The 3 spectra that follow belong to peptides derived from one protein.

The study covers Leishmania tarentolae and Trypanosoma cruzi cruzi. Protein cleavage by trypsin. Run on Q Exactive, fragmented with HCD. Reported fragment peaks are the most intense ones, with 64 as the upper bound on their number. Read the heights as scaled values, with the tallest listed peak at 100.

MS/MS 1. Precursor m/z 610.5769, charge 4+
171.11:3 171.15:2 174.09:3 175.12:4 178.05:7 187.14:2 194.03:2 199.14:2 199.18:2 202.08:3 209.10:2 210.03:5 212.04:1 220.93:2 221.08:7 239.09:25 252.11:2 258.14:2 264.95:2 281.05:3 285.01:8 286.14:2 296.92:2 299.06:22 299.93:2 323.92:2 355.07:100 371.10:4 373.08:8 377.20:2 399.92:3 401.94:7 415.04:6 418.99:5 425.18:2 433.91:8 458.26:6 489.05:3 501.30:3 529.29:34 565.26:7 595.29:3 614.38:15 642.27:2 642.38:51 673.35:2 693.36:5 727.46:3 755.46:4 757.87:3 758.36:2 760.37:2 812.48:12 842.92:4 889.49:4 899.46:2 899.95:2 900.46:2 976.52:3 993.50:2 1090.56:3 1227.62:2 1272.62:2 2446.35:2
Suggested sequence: RMGIAIIGIDTAHNSPVKGMTEK, probability 0.99
Matched peaks:
b6: 642.38
b5: 529.29
a6: 614.38
b8: 812.48
y5: 565.26
b4: 458.26
y6: 693.36
y16^2: 842.92
b7: 755.46
y8: 889.49
y10: 1090.56
y9: 976.52
a5: 501.30
y14^2: 757.87
a7: 727.46
y3: 377.20
y2-H2O: 258.14
y11: 1227.62
internal DTAH: 425.18
y17^2: 899.46
internal GID: 286.14

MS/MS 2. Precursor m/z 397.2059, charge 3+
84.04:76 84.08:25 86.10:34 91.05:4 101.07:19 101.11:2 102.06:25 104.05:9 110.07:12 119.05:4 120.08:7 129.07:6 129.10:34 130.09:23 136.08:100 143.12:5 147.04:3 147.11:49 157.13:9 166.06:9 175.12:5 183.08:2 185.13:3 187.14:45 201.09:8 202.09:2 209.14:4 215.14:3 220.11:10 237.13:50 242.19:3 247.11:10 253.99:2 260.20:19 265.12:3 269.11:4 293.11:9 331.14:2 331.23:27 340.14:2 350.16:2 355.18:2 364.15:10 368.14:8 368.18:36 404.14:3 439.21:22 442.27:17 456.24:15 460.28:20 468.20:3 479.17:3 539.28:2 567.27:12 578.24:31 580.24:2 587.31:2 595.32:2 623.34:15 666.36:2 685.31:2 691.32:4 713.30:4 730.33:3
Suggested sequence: VHMAQYEALK, probability 0.99
Matched peaks:
Imm-Y: 136.08
Imm-E-H2O: 84.04
b2: 237.13
y1: 147.11
b3: 368.18
Imm-L/I: 86.10
y1-H2O: 129.10
y3: 331.23
Imm-K-NH3: 84.08
Imm-E: 102.06
y1-NH3: 130.09
b4: 439.21
y4: 460.28
Imm-Q: 101.07
y2: 260.20
y4-H2O: 442.27
y5: 623.34
b5: 567.27
Imm-H: 110.07
internal YEA: 364.15
b4^2: 220.11
Imm-M: 104.05
internal YE: 293.11
internal AL-CO: 157.13
internal EA: 201.09
internal HM: 269.11
a2: 209.14
b6-NH3: 713.30
internal YE-CO: 265.12
internal HMAQ: 468.20
y2-H2O: 242.19
b6: 730.33
internal AL: 185.13
internal HMA: 340.14
internal EA-H2O: 183.08
b3-H2O: 350.16
Imm-K: 101.11
internal MAQ: 331.14
a5: 539.28

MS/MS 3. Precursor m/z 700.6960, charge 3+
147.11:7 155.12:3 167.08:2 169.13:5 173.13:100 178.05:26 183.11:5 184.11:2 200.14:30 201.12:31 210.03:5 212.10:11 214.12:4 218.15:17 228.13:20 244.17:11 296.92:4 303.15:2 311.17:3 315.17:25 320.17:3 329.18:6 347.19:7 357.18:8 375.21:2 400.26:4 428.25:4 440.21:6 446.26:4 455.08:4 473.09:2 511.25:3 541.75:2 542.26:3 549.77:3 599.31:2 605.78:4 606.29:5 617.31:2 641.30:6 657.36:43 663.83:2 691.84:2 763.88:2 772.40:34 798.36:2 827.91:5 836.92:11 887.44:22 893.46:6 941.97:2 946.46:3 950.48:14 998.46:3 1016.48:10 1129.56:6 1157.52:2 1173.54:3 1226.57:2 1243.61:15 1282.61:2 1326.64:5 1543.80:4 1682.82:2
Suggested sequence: TVNIEPGSNRFLDPNVEAK, probability 0.99
Matched peaks:
a2: 173.13
y6: 657.36
b2: 201.12
y2-H2O: 200.14
b3: 315.17
internal NI: 228.13
y2: 218.15
y17^2: 950.48
internal PN: 212.10
y15^2: 836.92
internal NIE: 357.18
y1: 147.11
y3: 347.19
y16^2: 893.46
y6^2: 329.18
internal LDPN: 440.21
b15^2: 827.91
b2-H2O: 183.11
a4: 400.26
b4: 428.25
internal VN: 214.12
y4: 446.26
internal PNV: 311.17
b17^2: 941.97
y14-NH3^2: 763.88
b11-H2O^2: 599.31
internal PN-CO: 184.11

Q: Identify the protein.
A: Ribosomal protein L11, putative (LtaPh_2722900, A0A640KJI4, Leishmania tarentolae).

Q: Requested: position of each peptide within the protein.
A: TVNIEPGSNRFLDPNVEAK (16-34), RMGIAIIGIDTAHNSPVKGMTEK (186-208), VHMAQYEALK (220-229).

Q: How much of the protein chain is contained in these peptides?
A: They account for 52 of the protein's 345 residues (15%).